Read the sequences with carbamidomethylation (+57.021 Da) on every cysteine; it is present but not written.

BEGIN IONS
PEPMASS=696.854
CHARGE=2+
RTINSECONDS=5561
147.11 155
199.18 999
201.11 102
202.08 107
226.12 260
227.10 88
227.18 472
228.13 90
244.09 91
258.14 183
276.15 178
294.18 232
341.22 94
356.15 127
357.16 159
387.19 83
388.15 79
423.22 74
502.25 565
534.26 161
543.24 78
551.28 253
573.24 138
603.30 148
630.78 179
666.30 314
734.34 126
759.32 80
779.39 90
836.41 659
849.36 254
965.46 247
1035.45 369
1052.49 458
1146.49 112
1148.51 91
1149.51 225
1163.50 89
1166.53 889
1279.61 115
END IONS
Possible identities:
1) ILNSEGLDQEFK (secure)
Chemical formula: C61H97N15O22
Cleavages seen: 11 of 11
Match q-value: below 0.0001
Assigned peaks: 147.11 = y1 | 199.18 = a2 | 202.08 = int(NS) | 227.18 = b2 | 228.13 = int(LN) | 244.09 = int(DQ) | 294.18 = y2 | 341.22 = b3 | 387.19 = int(SEGL) | 388.15 = int(NSEG) | 423.22 = y3 | 534.26 = y4-NH3 | 551.28 = y4 | 666.30 = y5 | 779.39 = y6 | 836.41 = y7 | 965.46 = y8 | 1035.45 = y9-NH3 | 1052.49 = y9 | 1148.51 = y10-H2O | 1149.51 = y10-NH3 | 1166.53 = y10 | 1279.61 = y11
Another precursor seems to contribute: MPQWDMTPEEK (2+), giving 276.15 = y2 | 357.16 = b3 | 502.25 = y4 | 603.30 = y5 | 734.34 = y6 | 849.36 = y7 | 1163.50 = y9

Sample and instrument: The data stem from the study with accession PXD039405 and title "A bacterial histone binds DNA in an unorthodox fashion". Experimental condition: organism: Bdellovibrio bacteriovorus; material: cells; extract: whole cell extract; method: Q Exactive, HCD, 120 min gradient. Proteins were cut into peptides with trypsin. Precursor fragmentation: HCD.